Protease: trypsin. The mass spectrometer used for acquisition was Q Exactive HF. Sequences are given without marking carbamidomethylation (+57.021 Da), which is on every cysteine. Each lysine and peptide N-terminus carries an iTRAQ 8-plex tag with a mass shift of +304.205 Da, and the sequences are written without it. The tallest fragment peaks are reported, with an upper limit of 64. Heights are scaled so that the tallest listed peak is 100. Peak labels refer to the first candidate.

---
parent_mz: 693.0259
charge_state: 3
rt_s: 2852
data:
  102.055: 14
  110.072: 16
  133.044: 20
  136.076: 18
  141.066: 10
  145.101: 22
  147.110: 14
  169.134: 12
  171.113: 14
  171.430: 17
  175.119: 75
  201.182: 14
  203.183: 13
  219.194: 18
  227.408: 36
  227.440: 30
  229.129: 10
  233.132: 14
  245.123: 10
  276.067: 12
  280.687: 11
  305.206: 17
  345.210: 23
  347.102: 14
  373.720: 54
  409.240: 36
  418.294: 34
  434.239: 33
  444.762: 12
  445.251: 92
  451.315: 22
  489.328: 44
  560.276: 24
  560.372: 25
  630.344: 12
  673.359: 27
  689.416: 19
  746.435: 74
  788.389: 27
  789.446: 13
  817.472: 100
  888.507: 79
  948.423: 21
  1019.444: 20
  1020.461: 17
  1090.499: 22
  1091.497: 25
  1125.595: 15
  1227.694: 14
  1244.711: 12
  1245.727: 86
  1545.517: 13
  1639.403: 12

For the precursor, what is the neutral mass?
A neutral mass of 2076.056 Da follows from (m/z − 1.00728) × 3.

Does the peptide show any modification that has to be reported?
Nope.

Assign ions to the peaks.
102.055 imm. E, 133.044 imm. C(cam), 171.113 internal-AV, 175.119 y1, 229.129 y2-NH3, 276.067 internal-CD, 347.102 internal-ACD, 418.294 b1, 445.251 y5, 489.328 b2, 560.276 y6, 560.372 b3, 673.359 y7, 689.416 b4, 746.435 b5, 788.389 y8, 817.472 b6, 888.507 b7, 948.423 y9, 1019.444 y10, 1090.499 y11, 1091.497 y11 isotope

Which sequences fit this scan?
LAAEGAAVAACDLDGAAAR (very high)

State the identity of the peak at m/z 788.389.
m/z: 788.389 | Ion: y8 | Description: the last 8 residues (DLDGAAAR), charge 1+